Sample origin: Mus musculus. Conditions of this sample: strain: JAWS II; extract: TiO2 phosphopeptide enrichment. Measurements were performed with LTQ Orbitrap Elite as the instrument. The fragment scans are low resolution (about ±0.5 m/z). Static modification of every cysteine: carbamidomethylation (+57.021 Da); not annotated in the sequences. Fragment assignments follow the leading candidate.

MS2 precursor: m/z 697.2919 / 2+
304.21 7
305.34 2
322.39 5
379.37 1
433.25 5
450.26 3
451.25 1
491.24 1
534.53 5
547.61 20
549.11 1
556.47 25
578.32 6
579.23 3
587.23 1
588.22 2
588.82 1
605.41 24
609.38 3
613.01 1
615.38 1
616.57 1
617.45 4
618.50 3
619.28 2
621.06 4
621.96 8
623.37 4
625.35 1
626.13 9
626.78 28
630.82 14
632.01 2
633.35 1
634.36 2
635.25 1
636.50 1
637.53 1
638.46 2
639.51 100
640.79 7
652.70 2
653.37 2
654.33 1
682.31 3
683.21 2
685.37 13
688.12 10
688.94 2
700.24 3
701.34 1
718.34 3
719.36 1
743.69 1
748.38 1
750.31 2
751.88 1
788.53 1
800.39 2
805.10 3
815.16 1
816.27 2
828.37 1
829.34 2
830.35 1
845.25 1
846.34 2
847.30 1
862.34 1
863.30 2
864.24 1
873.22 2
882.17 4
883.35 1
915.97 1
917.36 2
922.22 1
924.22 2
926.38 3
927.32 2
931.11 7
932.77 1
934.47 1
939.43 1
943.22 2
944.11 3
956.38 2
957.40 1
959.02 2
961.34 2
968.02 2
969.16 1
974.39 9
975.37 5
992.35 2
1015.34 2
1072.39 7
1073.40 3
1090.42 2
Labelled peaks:
m/z 433.25: y3 +EER
m/z 816.27: y6 +T[+79.9663]SD
m/z 1015.34: y8 +AQ
m/z 605.41: y10^2 +HG
m/z 450.26: b5
m/z 578.32: b6 +Q
m/z 961.34: b9 +T[+79.9663]SD
m/z 1090.42: b10 +E
m/z 718.34: y6-98
m/z 926.38: y7-18
m/z 917.36: y8-98
m/z 974.39: y9-98
m/z 556.47: y10-98^2
m/z 748.38: b8-98
m/z 688.12: precursor-18^2
m/z 451.25: b5+i
m/z 579.23: b6+i
m/z 719.36: y6-98+i
m/z 975.37: y9-98+i
Proposed peptide: ALHGAQT[+79.9663]SDEER
Confidence: 0.65
Runners-up: ALHGAQTS[+79.9663]DEER (0.35)
Too few site-determining ions to place the modification firmly.
From protein: SRA stem-loop-interacting RNA-binding protein, mitochondrial (Slirp, Q9D8T7)
Location: 98-109
Protein's organism: Mus musculus